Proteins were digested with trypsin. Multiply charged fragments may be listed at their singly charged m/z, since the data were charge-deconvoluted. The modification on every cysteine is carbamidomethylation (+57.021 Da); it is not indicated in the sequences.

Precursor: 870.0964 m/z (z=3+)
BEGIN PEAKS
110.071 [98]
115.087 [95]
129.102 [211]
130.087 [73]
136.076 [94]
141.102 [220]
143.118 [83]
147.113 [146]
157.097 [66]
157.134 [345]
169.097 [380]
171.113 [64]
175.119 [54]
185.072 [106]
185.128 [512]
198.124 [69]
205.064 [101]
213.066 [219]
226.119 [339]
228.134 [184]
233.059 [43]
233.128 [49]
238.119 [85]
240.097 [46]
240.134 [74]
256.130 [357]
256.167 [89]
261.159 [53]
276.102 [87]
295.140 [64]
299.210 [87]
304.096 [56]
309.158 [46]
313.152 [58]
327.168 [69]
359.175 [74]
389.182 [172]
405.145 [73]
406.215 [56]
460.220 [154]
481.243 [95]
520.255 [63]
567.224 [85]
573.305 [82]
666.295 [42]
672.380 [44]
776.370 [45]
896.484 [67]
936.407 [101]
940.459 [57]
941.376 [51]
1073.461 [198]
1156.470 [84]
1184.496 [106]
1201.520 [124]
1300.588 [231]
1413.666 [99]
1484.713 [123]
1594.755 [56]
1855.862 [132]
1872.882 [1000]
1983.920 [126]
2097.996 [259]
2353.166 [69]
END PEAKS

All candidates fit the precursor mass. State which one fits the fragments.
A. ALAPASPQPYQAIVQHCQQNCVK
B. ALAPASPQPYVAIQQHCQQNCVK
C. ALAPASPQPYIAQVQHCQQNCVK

Pick A, ALAPASPQPYQAIVQHCQQNCVK. Match counts for b and y ions: 14 for A, 11 for B and 12 for C.

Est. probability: 0.99
Assignments:
m/z 147.113: y1
m/z 406.215: y3
m/z 520.255: y4
m/z 776.370: y6
m/z 936.407: y7
m/z 1073.461: y8
m/z 1201.520: y9
m/z 1300.588: y10
m/z 1413.666: y11
m/z 1484.713: y12
m/z 1872.882: y15
m/z 2097.996: y17
m/z 185.128: b2
m/z 256.167: b3
m/z 129.102: y1-18
m/z 130.087: y1-17
m/z 389.182: y3-17
m/z 1184.496: y9-17
m/z 1855.862: y15-17
m/z 1983.920: y16-17
m/z 157.134: a2
m/z 141.102: internal AP-28
m/z 169.097: internal AP
m/z 198.124: internal PQ-28
m/z 226.119: internal PQ
m/z 228.134: internal VQ
m/z 238.119: internal PAS-18
m/z 240.134: internal APA
m/z 256.130: internal PAS
m/z 295.140: internal SPQ-18
m/z 313.152: internal SPQ
m/z 327.168: internal APAS
m/z 460.220: internal PYQA
m/z 481.243: internal PASPQ
m/z 573.305: internal PYQAI
m/z 110.071: Imm-H
m/z 136.076: Imm-Y